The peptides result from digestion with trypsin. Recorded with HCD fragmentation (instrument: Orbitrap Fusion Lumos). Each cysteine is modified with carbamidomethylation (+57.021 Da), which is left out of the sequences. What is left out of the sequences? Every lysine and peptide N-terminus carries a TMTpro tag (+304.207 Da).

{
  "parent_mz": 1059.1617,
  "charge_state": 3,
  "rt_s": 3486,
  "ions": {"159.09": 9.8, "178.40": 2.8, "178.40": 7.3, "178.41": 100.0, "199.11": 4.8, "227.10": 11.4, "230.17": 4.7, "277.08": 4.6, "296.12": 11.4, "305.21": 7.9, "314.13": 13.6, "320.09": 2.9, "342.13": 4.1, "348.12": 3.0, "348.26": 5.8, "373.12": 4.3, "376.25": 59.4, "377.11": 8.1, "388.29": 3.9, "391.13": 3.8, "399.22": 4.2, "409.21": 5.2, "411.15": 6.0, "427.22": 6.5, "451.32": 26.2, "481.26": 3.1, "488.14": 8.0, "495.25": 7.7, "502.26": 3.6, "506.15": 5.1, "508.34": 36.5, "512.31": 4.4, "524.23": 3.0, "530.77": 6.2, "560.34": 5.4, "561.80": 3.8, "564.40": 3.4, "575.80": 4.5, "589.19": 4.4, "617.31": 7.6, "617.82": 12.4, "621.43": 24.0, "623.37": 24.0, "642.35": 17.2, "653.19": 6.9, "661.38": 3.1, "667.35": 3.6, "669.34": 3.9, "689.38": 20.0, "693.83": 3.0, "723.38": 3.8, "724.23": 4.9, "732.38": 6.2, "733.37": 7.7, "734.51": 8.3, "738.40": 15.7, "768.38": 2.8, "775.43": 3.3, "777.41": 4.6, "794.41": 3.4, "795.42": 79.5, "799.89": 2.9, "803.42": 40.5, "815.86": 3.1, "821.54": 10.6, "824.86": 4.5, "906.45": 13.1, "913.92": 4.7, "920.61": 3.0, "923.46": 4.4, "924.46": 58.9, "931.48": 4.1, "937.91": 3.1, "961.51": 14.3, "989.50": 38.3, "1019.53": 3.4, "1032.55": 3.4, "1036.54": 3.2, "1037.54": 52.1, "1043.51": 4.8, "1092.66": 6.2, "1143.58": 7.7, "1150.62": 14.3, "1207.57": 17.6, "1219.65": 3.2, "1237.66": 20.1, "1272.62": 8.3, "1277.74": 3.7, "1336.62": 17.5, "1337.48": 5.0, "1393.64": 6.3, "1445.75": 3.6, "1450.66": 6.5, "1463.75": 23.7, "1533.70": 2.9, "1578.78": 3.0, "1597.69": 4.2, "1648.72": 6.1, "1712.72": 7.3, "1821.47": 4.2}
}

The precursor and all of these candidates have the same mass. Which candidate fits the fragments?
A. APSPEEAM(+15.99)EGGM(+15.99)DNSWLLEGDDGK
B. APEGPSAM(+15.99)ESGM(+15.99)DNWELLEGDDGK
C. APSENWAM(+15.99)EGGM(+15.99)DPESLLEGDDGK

Selected: C, APSENWAM(+15.99)EGGM(+15.99)DPESLLEGDDGK.

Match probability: 99%
Annotation: y1 451.32, y2 508.34, y3 623.37, y4 738.40, y5 795.42, y6 924.46, y7 1037.54, y8 1150.62, y9 1237.66, y11 1463.75, y11^2 732.38, y12 1578.78, b1 376.25, b3 560.34, b4 689.38, b5 803.42, b6 989.50, b8 1207.57, b9 1336.62, b10 1393.64, b11 1450.66, b12 1597.69, b13 1712.72, y5-H2O 777.41, y6-H2O 906.45, y7-H2O 1019.53, y9-H2O 1219.65, y11-H2O 1445.75, y11-H2O^2 723.38, b7-NH3 1043.51, b8-CH4SO 1143.58, b9-CH4SO 1272.62, b12-CH4SO 1533.70, b13-CH4SO 1648.72, a1 348.26, a4 661.38, a5 775.43, a6 961.51, internal-PE-CO 199.11, internal-PE 227.10, internal-M(+15.99)E 277.08, internal-PSE-H2O 296.12, internal-PSE 314.13, internal-GM(+15.99)D 320.09, internal-DPE 342.13, internal-AM(+15.99)E 348.12, internal-GGM(+15.99)D 377.11, internal-M(+15.99)EGG 391.13, internal-PESL 427.22, internal-PESLLE 669.34, imm W 159.09, intact tag 305.21